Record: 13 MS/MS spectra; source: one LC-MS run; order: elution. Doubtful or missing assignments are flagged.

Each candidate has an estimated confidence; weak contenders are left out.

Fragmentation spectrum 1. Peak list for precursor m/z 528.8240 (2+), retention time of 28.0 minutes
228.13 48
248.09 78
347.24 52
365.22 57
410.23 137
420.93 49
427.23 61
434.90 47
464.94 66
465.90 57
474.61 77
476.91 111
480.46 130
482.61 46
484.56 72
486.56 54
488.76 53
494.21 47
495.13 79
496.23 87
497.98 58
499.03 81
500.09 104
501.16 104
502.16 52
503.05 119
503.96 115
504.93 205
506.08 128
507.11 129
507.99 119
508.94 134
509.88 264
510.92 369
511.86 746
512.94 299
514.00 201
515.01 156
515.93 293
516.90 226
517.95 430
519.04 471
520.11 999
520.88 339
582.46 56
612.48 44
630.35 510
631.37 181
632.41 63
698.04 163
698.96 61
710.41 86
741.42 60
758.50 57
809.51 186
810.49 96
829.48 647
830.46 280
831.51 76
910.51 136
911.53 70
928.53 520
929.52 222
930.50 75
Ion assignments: 228.13 = b2; 248.09 = y2; 347.24 = y3; 410.23 = b4-NH3; 427.23 = b4; 464.94 = y9++; 520.11 = prec-H2O++; 630.35 = y6; 631.37 = y6 13C; 710.41 = b7; 741.42 = y7-NH3; 758.50 = y7; 809.51 = b8; 810.49 = b8 13C; 829.48 = y8; 830.46 = y8 13C; 910.51 = b9; 928.53 = y9; 929.52 = y9 13C
ID: KVAQPSVVTK [0.99]
Elemental formula: C47H85N13O14; Calculated mass: 1055.6339 Da; Explained intensity: 40%

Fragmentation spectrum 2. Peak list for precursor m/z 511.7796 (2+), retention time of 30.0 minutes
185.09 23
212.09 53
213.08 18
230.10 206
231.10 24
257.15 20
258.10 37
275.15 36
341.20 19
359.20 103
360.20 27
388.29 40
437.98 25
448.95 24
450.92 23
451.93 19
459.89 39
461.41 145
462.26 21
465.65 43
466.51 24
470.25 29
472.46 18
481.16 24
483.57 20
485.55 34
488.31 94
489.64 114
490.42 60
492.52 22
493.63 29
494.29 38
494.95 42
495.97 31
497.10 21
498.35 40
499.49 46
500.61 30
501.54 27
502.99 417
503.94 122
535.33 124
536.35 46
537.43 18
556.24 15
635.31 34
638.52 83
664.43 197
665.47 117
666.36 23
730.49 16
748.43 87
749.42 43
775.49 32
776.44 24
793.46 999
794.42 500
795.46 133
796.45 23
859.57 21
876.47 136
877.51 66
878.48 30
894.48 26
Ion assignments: 212.09 = b2-H2O; 230.10 = b2; 257.15 = y2-H2O; 275.15 = y2; 341.20 = b3-H2O; 359.20 = b3; 360.20 = b3 13C; 388.29 = y3; 461.41 = y7++; 470.25 = b4-H2O; 488.31 = b4; 502.99 = prec-H2O++; 535.33 = y4; 536.35 = y4 13C; 635.31 = b5; 664.43 = y5; 748.43 = b6; 749.42 = b6 13C; 775.49 = y6-H2O; 793.46 = y6; 794.42 = y6 13C; 876.47 = b7; 877.51 = b7 13C
ID: TKEEFIQK [0.99]
Elemental formula: C46H75N11O15; Calculated mass: 1021.5444 Da; Explained intensity: 69%; Protein: Glucosaminidase domain-containing protein (lytG, R4Z8D7); Species: Streptococcus agalactiae

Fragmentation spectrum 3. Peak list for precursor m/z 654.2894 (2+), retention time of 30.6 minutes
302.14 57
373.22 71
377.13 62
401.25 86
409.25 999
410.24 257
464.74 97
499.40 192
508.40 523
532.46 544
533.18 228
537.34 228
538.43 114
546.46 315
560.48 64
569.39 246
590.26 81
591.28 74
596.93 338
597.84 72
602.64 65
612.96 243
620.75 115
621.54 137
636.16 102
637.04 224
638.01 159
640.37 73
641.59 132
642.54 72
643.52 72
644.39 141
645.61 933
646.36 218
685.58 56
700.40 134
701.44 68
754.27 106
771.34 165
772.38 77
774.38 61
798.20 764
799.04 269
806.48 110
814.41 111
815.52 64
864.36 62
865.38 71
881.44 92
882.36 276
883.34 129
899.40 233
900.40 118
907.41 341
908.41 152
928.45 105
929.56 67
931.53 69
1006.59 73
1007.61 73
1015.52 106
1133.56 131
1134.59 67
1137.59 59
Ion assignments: 409.25 = y3; 410.24 = y3 13C; 464.74 = y7++; 537.34 = y4; 546.46 = y8++; 590.26 = b5-H2O; 596.93 = y9++; 645.61 = prec-H2O++; 700.40 = y5; 701.44 = y5 13C; 754.27 = b6-NH3; 771.34 = b6; 772.38 = b6 13C; 814.41 = y6; 815.52 = y6 13C; 881.44 = b7-H2O; 882.36 = b7-NH3; 883.34 = b7-NH3 13C; 899.40 = b7; 900.40 = b7 13C; 928.45 = y7; 929.56 = y7 13C; 1133.56 = b9; 1134.59 = b9 13C
ID: DTYNNYQPHR [0.99]
Elemental formula: C56H78N18O19; Calculated mass: 1306.5691 Da; Explained intensity: 45%

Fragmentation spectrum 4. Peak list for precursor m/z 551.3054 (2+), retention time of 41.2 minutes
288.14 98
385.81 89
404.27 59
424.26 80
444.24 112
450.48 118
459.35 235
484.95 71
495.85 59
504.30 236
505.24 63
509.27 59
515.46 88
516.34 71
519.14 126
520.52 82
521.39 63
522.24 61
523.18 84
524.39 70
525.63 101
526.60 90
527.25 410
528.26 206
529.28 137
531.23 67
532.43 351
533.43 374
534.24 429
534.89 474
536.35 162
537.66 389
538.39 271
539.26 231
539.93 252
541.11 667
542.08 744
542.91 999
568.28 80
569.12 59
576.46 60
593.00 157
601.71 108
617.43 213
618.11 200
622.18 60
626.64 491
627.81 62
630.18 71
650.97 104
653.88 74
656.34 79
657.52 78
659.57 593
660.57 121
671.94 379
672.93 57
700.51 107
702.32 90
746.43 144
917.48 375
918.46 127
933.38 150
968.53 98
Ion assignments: 288.14 = y2; 459.35 = y9++; 515.46 = y4; 542.08 = prec-H2O++; 659.57 = y6; 660.57 = y6 13C; 746.43 = y7; 917.48 = y9; 918.46 = y9 13C
ID: AIGNSGSNLLR [0.98]
Elemental formula: C45H80N16O16; Calculated mass: 1100.5938 Da; Explained intensity: 20%

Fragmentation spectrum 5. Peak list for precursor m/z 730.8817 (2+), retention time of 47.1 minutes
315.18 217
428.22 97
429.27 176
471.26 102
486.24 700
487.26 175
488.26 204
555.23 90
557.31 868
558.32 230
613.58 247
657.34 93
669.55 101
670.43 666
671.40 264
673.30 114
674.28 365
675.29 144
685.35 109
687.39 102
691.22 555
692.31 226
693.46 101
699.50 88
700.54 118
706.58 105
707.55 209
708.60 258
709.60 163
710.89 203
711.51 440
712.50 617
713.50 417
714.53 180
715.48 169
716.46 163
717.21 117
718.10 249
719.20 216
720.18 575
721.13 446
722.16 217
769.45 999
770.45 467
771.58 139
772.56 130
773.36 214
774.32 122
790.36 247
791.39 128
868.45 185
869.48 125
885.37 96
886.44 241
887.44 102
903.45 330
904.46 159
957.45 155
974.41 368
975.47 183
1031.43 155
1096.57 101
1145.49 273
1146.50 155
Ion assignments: 315.18 = y3; 429.27 = y4; 486.24 = y5; 487.26 = y5 13C; 557.31 = y6; 558.32 = y6 13C; 670.43 = y7; 671.40 = y7 13C; 673.30 = b6-H2O; 674.28 = b6-NH3; 675.29 = b6-NH3 13C; 691.22 = b6; 692.31 = b6 13C; 769.45 = y8; 770.45 = y8 13C; 773.36 = b7-NH3; 774.32 = b7-NH3 13C; 790.36 = b7; 791.39 = b7 13C; 868.45 = y9; 869.48 = y9 13C; 885.37 = b8-H2O; 886.44 = b8-NH3; 887.44 = b8-NH3 13C; 903.45 = b8; 904.46 = b8 13C; 957.45 = b9-NH3; 974.41 = b9; 975.47 = b9 13C; 1031.43 = b10; 1096.57 = y11; 1145.49 = b11; 1146.50 = b11 13C
ID: SFENNVVIAGNPAK selected as M+1 [0.98]
Elemental formula: C64H102N18O21; Calculated mass: 1458.7467 Da; Explained intensity: 60%

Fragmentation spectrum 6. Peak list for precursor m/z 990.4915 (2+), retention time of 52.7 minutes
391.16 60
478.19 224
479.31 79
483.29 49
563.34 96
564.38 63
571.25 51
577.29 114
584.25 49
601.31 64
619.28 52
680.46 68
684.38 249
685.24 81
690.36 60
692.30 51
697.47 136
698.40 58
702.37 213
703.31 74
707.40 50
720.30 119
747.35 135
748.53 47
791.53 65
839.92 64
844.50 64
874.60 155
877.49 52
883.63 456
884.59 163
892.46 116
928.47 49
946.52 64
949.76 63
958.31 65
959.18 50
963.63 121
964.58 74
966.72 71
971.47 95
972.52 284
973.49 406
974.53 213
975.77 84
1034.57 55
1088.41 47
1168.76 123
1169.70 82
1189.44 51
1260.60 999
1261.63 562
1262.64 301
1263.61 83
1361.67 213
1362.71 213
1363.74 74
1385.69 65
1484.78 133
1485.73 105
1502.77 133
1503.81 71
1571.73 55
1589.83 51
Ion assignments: 391.16 = y3; 478.19 = y4; 479.31 = y4 13C; 577.29 = y5; 601.31 = b6-H2O; 619.28 = b6; 690.36 = y6; 692.30 = a7; 702.37 = b7-H2O; 720.30 = b7; 747.35 = y14++; 791.53 = y7; 839.92 = y16++; 883.63 = y17++; 892.46 = y8; 928.47 = b9-H2O; 963.63 = y9; 964.58 = y9 13C; 1034.57 = y10; 1088.41 = b11; 1189.44 = b12; 1260.60 = y12; 1261.63 = y12 13C; 1361.67 = y13; 1362.71 = y13 13C; 1385.69 = b14-H2O; 1484.78 = b15-H2O; 1485.73 = b15-H2O 13C; 1502.77 = b15; 1503.81 = b15 13C; 1571.73 = b16-H2O; 1589.83 = b16
ID: TISEGMTPEAATTIVSPM[+15.9949]K [0.98]
Elemental formula: C83H142N20O31S2; Calculated mass: 1978.9591 Da; Explained intensity: 58%

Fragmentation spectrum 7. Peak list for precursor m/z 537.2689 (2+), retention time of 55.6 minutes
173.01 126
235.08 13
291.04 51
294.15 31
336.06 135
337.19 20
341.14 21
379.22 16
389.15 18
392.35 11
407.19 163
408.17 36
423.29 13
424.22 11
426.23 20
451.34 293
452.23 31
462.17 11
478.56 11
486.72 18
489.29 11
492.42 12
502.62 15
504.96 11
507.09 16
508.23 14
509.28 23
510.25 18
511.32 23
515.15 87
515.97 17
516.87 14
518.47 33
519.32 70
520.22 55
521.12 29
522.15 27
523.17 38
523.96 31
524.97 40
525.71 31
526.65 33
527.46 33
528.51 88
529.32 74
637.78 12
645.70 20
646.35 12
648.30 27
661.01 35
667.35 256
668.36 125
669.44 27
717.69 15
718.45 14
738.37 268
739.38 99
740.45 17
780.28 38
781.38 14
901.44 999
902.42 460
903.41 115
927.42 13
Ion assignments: 173.01 = b2; 294.15 = y2; 336.06 = b3; 407.19 = b4; 408.17 = b4 13C; 451.34 = y7++; 528.51 = prec-H2O++; 667.35 = y5; 668.36 = y5 13C; 738.37 = y6; 739.38 = y6 13C; 780.28 = b7; 781.38 = b7 13C; 901.44 = y7; 902.42 = y7 13C
ID: TAYAPFEFK [0.99]
Elemental formula: C53H72N10O14; Calculated mass: 1072.5229 Da; Explained intensity: 70%

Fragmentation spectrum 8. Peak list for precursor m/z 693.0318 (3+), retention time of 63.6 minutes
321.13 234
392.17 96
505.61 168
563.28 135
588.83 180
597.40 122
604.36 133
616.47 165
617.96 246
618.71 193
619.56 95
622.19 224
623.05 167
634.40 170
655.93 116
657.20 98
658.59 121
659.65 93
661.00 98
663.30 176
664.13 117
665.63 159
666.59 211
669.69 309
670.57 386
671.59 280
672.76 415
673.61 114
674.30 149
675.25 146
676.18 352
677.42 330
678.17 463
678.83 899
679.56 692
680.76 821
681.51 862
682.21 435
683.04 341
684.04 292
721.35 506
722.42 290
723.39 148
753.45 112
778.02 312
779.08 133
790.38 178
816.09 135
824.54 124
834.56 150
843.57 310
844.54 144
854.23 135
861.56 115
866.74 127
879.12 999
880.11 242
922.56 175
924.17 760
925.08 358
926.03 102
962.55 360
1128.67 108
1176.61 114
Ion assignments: 321.13 = y3; 392.17 = y4; 634.40 = y6; 678.83 = b13++; 721.35 = y7; 778.02 = b15-H2O++; 834.56 = y8 or b16-H2O++; 843.57 = b16++; 879.12 = b17++; 922.56 = b18++
ID: VLGEQLDATTNTISEIASSK [0.90]
Elemental formula: C87H149N23O35; Calculated mass: 2076.0586 Da; Explained intensity: 23%

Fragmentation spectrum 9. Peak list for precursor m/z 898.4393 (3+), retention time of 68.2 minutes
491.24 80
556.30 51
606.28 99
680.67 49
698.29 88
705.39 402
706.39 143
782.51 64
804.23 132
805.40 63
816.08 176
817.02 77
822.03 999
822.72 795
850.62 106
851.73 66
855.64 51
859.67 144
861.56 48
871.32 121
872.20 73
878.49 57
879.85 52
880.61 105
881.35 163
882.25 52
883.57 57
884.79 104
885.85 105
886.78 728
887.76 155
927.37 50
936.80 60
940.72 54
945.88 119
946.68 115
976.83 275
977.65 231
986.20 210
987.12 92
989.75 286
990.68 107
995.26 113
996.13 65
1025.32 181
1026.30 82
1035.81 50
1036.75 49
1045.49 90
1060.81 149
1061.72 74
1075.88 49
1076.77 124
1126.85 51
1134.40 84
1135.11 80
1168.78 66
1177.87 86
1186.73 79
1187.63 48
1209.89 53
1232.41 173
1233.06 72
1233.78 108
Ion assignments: 491.24 = y4; 556.30 = b5-H2O; 606.28 = y5; 680.67 = y12++; 698.29 = b7-H2O; 705.39 = y6; 706.39 = y6 13C; 782.51 = y14++; 804.23 = y7; 805.40 = y7 13C; 822.03 = y23+++; 850.62 = b16-H2O++; 859.67 = b16++; 945.88 = y17++ or b18++; 986.20 = b19-H2O++; 989.75 = y18++; 995.26 = b19++; 1025.32 = y19++; 1060.81 = y20++; 1134.40 = y21++; 1209.89 = b23++; 1232.41 = y23++
ID: ETPVM[+15.9949]AASAQQGFHFVATVVDSQTR [0.98]
Elemental formula: C116H181N33O39S; Calculated mass: 2692.2915 Da; Explained intensity: 42%

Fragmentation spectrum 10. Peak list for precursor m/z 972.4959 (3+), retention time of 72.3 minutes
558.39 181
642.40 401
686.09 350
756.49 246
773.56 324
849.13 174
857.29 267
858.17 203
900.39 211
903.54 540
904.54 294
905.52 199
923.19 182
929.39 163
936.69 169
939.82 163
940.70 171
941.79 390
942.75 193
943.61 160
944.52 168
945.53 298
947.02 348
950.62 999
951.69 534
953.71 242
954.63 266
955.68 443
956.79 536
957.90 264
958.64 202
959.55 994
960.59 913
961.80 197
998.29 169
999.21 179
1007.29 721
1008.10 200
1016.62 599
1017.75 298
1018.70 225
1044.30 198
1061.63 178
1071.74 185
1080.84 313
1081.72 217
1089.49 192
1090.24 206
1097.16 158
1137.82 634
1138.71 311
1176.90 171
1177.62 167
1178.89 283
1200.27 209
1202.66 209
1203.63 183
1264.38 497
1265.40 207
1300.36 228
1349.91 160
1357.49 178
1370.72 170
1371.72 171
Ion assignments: 642.40 = y6; 686.09 = y12++; 756.49 = y7; 773.56 = b15++; 903.54 = y8; 904.54 = y8 13C; 950.62 = b18++; 1007.29 = b19++; 1016.62 = y9; 1017.75 = y9 13C; 1071.74 = b20-H2O++; 1080.84 = b20++; 1137.82 = b21++; 1202.66 = y10; 1203.63 = y10 13C; 1264.38 = b24++; 1370.72 = y12; 1371.72 = y12 13C
ID: SRVPYNNAAIADTGN[+0.9840]PAWIFNPGVLEK [0.30] or SRVPYNN[+0.9840]AAIADTGNPAWIFNPGVLEK [0.25] or SRVPYN[+0.9840]NAAIADTGNPAWIFNPGVLEK [0.25]
Too few site-determining ions to place the modification firmly.

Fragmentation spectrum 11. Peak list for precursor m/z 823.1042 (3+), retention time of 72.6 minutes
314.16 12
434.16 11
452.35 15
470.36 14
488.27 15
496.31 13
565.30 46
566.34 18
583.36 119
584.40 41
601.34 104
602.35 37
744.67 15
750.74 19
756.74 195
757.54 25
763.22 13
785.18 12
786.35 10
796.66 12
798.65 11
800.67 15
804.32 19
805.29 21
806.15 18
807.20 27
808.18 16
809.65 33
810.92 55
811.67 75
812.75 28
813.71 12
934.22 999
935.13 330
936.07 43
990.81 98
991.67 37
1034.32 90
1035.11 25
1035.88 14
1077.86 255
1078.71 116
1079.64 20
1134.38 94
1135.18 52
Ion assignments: 583.36 = b6-H2O; 584.40 = b6-H2O 13C; 601.34 = b6; 602.35 = b6 13C; 756.74 = y20+++; 934.22 = y16++; 990.81 = y17++; 1034.32 = y18++; 1077.86 = y19++; 1134.38 = y20++
ID: SLISSIPSLNLSELHLTQEEEK [0.90]
Elemental formula: C107H179N27O39; Calculated mass: 2466.2853 Da; Explained intensity: 62%

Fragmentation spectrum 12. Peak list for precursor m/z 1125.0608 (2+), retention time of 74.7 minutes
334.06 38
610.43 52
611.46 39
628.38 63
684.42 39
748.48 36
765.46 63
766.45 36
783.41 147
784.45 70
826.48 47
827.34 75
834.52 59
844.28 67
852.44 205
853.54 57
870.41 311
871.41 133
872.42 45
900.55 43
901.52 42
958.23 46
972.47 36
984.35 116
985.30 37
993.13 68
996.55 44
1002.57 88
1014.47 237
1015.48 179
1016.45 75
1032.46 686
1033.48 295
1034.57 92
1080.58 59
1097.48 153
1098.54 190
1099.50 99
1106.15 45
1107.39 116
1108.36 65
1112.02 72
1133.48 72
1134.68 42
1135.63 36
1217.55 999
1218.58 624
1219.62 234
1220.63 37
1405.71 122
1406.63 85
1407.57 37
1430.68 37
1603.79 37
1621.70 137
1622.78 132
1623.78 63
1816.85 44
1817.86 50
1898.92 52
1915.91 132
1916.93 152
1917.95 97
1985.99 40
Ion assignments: 334.06 = y3; 610.43 = b6-H2O; 628.38 = b6; 748.48 = y7; 826.48 = b8-H2O; 827.34 = b8-NH3; 844.28 = b8; 1014.47 = b10-H2O; 1032.46 = b10; 1033.48 = b10 13C; 1098.54 = y11-H2O; 1099.50 = y11-H2O 13C; 1133.48 = b11; 1217.55 = y12; 1218.58 = y12 13C; 1405.71 = y14; 1406.63 = y14 13C; 1430.68 = b14; 1603.79 = y16-H2O; 1621.70 = y16; 1622.78 = y16 13C; 1816.85 = b18; 1898.92 = b19-NH3; 1915.91 = b19; 1916.93 = b19 13C; 1985.99 = b20-NH3
ID: VSLNTISEGMTPEAATTIVSPM [0.90]
Elemental formula: C95H161N23O35S2; Calculated mass: 2248.0967 Da; Explained intensity: 59%

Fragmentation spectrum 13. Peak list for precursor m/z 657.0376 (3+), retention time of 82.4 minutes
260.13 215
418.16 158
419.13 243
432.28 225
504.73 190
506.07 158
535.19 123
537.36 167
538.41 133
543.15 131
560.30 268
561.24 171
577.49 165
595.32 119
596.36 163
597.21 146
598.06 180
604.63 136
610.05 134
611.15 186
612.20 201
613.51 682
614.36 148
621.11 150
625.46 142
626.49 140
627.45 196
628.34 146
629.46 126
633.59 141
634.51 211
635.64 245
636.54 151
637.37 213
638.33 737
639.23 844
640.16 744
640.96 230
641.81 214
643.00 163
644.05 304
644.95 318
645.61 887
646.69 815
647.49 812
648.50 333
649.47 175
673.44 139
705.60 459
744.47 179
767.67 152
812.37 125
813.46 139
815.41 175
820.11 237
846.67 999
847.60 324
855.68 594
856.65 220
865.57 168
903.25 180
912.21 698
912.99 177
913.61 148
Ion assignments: 260.13 = y2; 432.28 = y4; 560.30 = y5; 613.51 = b11++; 673.44 = y6; 705.60 = b13++; 744.47 = y7; 812.37 = b7; 815.41 = y8; 820.11 = b15++; 846.67 = b16-H2O++; 855.68 = b16++; 912.21 = b17++
ID: QVDQEIVTLQAALQTALK [0.90]
Elemental formula: C86H149N23O29; Calculated mass: 1968.0892 Da; Explained intensity: 28%

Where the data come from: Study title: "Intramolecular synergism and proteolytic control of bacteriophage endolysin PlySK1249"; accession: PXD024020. The study's record names Streptococcus agalactiae FSL S3-026 and Streptococcus dysgalactiae subsp. equisimilis SK1249. The study examines how the multidomain architecture of the Streptococcus dysgalactiae phage endolysin PlySK1249 (amidase, LysM binding and CHAP endopeptidase domains) contributes to lysis and how host cell wall proteases cleave it. LC-MS/MS was used for three purposes: peptidoglycan digests from the full enzyme and truncated constructs, gel bands of proteolysed endolysin, and size-exclusion fractions of a cell wall protein extract, to identify the proteases. Digestion: trypsin. Fragments were measured at unit resolution, so match them within 0.5 m/z.